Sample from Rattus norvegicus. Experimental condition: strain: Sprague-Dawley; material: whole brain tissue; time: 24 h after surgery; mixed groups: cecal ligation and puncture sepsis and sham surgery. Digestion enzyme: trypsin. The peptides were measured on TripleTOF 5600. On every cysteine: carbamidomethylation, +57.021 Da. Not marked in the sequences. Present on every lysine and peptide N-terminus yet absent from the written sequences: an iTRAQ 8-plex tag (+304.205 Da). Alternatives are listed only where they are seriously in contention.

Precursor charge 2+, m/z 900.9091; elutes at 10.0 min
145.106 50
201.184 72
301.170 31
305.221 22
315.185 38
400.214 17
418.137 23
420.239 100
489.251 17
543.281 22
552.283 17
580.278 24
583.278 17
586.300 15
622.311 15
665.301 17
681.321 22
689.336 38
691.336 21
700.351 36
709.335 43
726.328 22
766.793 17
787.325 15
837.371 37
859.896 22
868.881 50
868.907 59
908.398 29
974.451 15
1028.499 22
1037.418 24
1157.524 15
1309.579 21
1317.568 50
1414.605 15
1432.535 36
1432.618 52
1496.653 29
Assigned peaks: 420.239 b1+ | 580.278 b2+ | 837.371 b4+ | 908.398 b5+ | 700.351 y6-CH4SO+ | 1317.568 y11-CH4SO+ | 552.283 a2+ | 681.321 a3+ | 868.907 precursor-CH4SO++
First choice: DCEQAENWM[Oxidation]AAR (90%)
Modifications: oxidation on M9; Theoretical neutral mass: 1799.7874 Da; Cleavages seen: 4 of 11; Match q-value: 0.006; Observed mass: 1799.804 Da